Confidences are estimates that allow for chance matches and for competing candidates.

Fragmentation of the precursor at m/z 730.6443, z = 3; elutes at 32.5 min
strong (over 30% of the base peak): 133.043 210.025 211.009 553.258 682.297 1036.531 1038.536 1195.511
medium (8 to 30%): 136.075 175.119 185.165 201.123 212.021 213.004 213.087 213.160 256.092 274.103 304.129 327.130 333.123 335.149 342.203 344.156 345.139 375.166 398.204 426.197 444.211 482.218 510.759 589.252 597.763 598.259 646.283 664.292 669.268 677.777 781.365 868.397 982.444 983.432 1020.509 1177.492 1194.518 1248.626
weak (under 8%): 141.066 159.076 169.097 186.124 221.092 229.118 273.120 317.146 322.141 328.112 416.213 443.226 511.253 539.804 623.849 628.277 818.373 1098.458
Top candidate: GTN(deam)AVGYTAC(cam)PDNSVEAFC(cam)R
Confidence: highly likely
Also possible: -
Mods: deamidation on N3, carbamidomethylation on C10 and carbamidomethylation on C19
Mass error: -2.0 ppm
Backbone bonds with an ion: 15 of 19
Taxon: Toxoplasma gondii
Precursor neutral mass: 2188.911 Da
Stretches of unproven order: G1-T2, G6-Y7, T8-A9, P11-D12
Annotation:
| m/z | ion |
|---|---|
| 682.30 | y5 |
| 553.26 | y4 |
| 133.04 | imm C(cam) |
| 1194.52 | y10 |
| 482.22 | y3 |
| 781.37 | y6 |
| 868.40 | y7 |
| 677.78 | y11 2+ |
| 345.14 | b4 |
| 597.76 | y10 2+ |
| 335.15 | y2 |
| 175.12 | y1 |
| 136.08 | imm Y |
| 664.29 | b7 |
| 669.27 | y11-NH3 2+ |
| 274.10 | b3 |
| 327.13 | b4-H2O |
| 426.20 | b5-H2O |
| 982.44 | y8 |
| 1177.49 | y10-NH3 |
| 304.13 | GYT-H2O internal |
| 589.25 | y10-NH3 2+ |
| 333.12 | TAC(cam) internal |
| 646.28 | b7-H2O |
| 213.09 | PD internal |
| 444.21 | b5 |
| 201.12 | VE-CO internal |
| 256.09 | b3-H2O |
| 322.14 | GYT internal |
| 416.21 | a5 |
| 159.08 | b2 |
| 229.12 | VE internal |
| 328.11 | b4-NH3 |
| 141.07 | b2-H2O |
| 221.09 | GY internal |
| 317.15 | a4 |
| 818.37 | b9-H2O |

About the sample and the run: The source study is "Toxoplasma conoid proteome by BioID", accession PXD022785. The specimen is from Toxoplasma gondii RH. Recorded for this sample: strain: RH Δku80 TATi; material: tachyzoites; treatment: biotin; dose: 150 µM; time: 24 h; medium: ED1 medium in human foreskin fibroblasts; extract: streptavidin pulldown. The sample was digested using trypsin. What were the spectra measured on? Q Exactive.